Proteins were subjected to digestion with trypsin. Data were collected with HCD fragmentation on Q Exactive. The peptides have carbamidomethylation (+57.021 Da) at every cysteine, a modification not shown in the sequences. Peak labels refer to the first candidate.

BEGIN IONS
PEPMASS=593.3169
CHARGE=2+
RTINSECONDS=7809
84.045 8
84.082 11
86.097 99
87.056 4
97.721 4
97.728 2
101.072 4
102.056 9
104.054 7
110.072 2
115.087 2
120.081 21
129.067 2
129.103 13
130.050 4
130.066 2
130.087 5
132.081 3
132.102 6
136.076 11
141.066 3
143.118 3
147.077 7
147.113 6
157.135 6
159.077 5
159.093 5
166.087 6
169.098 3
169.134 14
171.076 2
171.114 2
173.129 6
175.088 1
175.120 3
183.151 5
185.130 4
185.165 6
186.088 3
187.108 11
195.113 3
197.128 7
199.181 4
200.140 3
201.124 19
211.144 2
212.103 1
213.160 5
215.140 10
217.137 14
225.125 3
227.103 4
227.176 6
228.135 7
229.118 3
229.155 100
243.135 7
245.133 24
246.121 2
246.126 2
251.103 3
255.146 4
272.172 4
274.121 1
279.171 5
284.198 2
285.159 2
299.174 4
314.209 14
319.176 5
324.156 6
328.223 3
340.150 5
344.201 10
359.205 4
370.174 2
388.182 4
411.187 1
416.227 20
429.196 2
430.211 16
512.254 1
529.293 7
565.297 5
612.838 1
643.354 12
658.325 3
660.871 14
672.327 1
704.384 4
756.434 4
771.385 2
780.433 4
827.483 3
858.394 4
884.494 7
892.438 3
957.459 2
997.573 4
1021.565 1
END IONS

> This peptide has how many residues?
Peptide length = 11 residues.

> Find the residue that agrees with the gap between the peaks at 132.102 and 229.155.
For a gap of 97.053, the match is proline (P), with residue mass 97.053.

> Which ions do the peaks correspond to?
m/z 132.102: y1 +L
m/z 229.155: y2 +P
m/z 328.223: y3 +V
m/z 243.135: b2 +EI
m/z 429.196: b4 +DA
m/z 858.394: b8
m/z 957.459: b9 +V
m/z 211.144: y2-H2O
m/z 643.354: y6-NH3
m/z 225.125: b2-H2O
m/z 340.150: b3-H2O
m/z 411.187: b4-H2O
m/z 102.056: a1
m/z 215.140: a2
m/z 430.211: internal PFGQ
m/z 84.045: Imm-E-H2O
m/z 86.097: Imm-L/I
m/z 101.072: Imm-Q
m/z 120.081: Imm-F

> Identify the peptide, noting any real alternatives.
EIDAPFGQVPL (prob. 98%)

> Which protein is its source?
Glutathione transferase (NEMVEDRAFT_v1g179696, A7RMA1), residues 45 to 55.

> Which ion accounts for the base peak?
The peak at m/z 229.155 comes from y2, that is, the last 2 residues (PL), charge 1+.